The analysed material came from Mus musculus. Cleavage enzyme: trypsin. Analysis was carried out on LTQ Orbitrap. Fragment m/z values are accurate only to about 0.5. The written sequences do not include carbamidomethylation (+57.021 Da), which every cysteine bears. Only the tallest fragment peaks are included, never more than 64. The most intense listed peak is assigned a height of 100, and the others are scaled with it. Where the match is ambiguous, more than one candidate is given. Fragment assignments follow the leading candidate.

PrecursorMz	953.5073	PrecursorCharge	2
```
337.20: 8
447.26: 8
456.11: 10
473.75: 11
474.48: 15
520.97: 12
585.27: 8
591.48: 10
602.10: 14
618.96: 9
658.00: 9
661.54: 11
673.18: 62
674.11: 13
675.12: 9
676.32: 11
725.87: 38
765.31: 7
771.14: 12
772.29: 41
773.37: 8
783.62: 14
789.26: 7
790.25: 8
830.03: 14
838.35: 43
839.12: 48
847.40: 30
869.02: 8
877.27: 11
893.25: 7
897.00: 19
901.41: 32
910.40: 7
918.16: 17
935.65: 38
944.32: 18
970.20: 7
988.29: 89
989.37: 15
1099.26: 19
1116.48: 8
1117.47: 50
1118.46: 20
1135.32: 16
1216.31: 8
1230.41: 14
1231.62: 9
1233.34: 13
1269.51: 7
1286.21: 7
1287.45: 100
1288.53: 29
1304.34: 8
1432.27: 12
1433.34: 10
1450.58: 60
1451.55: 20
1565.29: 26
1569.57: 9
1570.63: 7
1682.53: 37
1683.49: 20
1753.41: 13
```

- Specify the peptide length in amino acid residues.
  It contains 17 residues.

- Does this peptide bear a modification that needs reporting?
  Yes: a heavy SILAC label on K17.

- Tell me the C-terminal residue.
  K = lysine.

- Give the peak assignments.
  337.20 y_3 +LAK(+6); 673.18 y_6 +AQH; 772.29 y_7 +V; 901.41 y_8 +E; 988.29 y_9 +S; 1117.47 y_10 +E; 1230.41 y_11 +L; 1287.45 y_12 +G; 1450.58 y_13 +Y; 725.87 y_13++; 847.40 y_15++ +QD; 897.00 y_16++ +V; 456.11 b_4; 618.96 b_5 +Y; 676.32 b_6 +G; 789.26 b_7 +L; 918.16 b_8 +E; 1233.34 b_11 +SEV; 1304.34 b_12 +A; 1569.57 b_14 +QH; 1682.53 b_15 +L; 877.27 b_16++ +A; 585.27 y_5-NH3; 970.20 y_9-H2O; 1269.51 y_12-H2O; 838.35 y_15-H2O++; 658.00 b_6-H2O; 771.14 b_7-H2O; 1116.48 b_10-H2O; 1216.31 b_11-NH3; 1286.21 b_12-H2O; 602.10 y_5 or b_5-NH3; 944.32 precursor-H2O++; 674.11 y_6 13C; 773.37 y_7 13C; 989.37 y_9 13C; 1118.46 y_10 13C; 1288.53 y_12 13C; 1451.55 y_13 13C; 1570.63 b_14 13C; 1683.49 b_15 13C

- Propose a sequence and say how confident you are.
  LVQDYGLESEVAQHLAK(+6)
Assignment confidence: almost certain, 99%

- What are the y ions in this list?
  y3, y6, y7, y8, y9, y10, y11, y12, y13, y15 and y16.